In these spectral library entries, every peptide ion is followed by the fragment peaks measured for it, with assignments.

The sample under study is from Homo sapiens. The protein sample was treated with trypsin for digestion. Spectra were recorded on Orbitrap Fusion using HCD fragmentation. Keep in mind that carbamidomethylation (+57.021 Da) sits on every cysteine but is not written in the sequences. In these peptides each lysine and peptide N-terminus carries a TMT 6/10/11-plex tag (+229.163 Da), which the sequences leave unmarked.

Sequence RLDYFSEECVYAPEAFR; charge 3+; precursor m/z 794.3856
Masse 853.419, Int. 100 [y7];
Masse 307.694, Int. 84 [b3^2];
Masse 619.318, Int. 77 [y5];
Masse 136.075, Int. 61 [imm Y];
Masse 690.356, Int. 58 [y6];
Masse 175.119, Int. 52 [y1];
Masse 715.333, Int. 45 [b9^2];
Masse 701.336, Int. 44;
Masse 635.318, Int. 42 [b8^2];
Masse 120.080, Int. 39 [imm F];
Masse 393.223, Int. 35 [y3];
Masse 669.828, Int. 35;
Masse 1112.528, Int. 35 [y9];
Masse 570.797, Int. 35 [b7^2];
Masse 133.043, Int. 33 [imm C(cam)];
Masse 952.488, Int. 30 [y8];
Masse 298.139, Int. 28 [APE internal];
Masse 614.381, Int. 28 [b3];
Masse 556.799, Int. 24;
Masse 1241.604, Int. 22;
Masse 1269.628, Int. 21 [b8];
Masse 227.102, Int. 21 [PE internal];
Masse 602.292, Int. 20 [y5-17];
Masse 448.762, Int. 19;
Masse 597.356, Int. 18 [b3-17];
Masse 1338.642, Int. 17;
Masse 760.419, Int. 16 [b4-17];
Masse 230.170, Int. 16 [cleaved tag];
Masse 506.276, Int. 16 [b6^2];
Masse 1140.587, Int. 15 [b7];
Masse 232.111, Int. 14 [CV-28 internal];
Masse 310.164, Int. 14 [y5^2];
Masse 1500.731, Int. 13;
Masse 271.702, Int. 13;
Masse 907.486, Int. 12 [b5-17];
Masse 158.092, Int. 11 [y1-17];
Masse 522.267, Int. 11 [y4];
Masse 389.226, Int. 11 [b4^2];
Masse 492.279, Int. 11;
Masse 1401.659, Int. 10 [a9];
Masse 226.270, Int. 10;
Masse 462.759, Int. 10 [b5^2];
Masse 199.107, Int. 10 [PE-28 internal];
Masse 248.180, Int. 9;
Masse 764.868, Int. 9 [b10^2];
Masse 692.339, Int. 9;
Masse 376.200, Int. 9 [y3-17];
Masse 673.328, Int. 9 [y6-17];
Masse 376.273, Int. 9;
Masse 305.161, Int. 9 [y2-17];
Masse 497.269, Int. 8 [b6-18^2];
Masse 217.079, Int. 8 [SE internal];
Masse 1429.663, Int. 8 [b9];
Masse 750.874, Int. 8;
Masse 564.313, Int. 8;
Masse 207.113, Int. 7 [FS-28 internal];
Masse 777.462, Int. 7;
Masse 994.524, Int. 7 [b6-17];
Masse 260.106, Int. 7 [CV internal];
Masse 924.510, Int. 7 [b5];
Masse 445.207, Int. 7 [PEAF internal];
Masse 719.364, Int. 6;
Masse 561.791, Int. 6 [b7-18^2];
Masse 1011.541, Int. 6 [b6];
Masse 643.831, Int. 6;
Masse 193.639, Int. 6 [b1^2];
Masse 1457.642, Int. 6 [y12];
Masse 386.272, Int. 6 [b1];
Masse 896.522, Int. 6 [a5];
Masse 290.081, Int. 6 [EC internal];
Masse 751.364, Int. 6;
Masse 191.118, Int. 6;
Masse 983.554, Int. 6 [a6];
Masse 559.286, Int. 6;
Masse 258.694, Int. 5;
Masse 322.186, Int. 5 [y2];
Masse 1252.602, Int. 5 [b8-17];
Masse 1243.575, Int. 5;
Masse 647.365, Int. 5;
Masse 1123.561, Int. 5 [b7-17];
Masse 692.830, Int. 5;
Masse 846.892, Int. 5;
Masse 141.102, Int. 5 [AP-28 internal];
Masse 169.096, Int. 5 [AP internal];
Masse 235.140, Int. 5;
Masse 199.071, Int. 5 [SE-18 internal];
Masse 235.108, Int. 4 [FS internal];
Masse 423.164, Int. 4;
Masse 1767.776, Int. 4 [y14];
Masse 626.316, Int. 4 [b8-18^2];
Masse 976.508, Int. 4;
Masse 846.405, Int. 4 [b11^2];
Masse 417.215, Int. 4;
Masse 1370.610, Int. 4 [y11];
Masse 346.126, Int. 4 [SEE internal];
Masse 679.338, Int. 4;
Masse 836.400, Int. 4 [y7-17];
Masse 344.250, Int. 4;
Masse 1224.579, Int. 4;
Masse 547.793, Int. 4
Match confidence: secure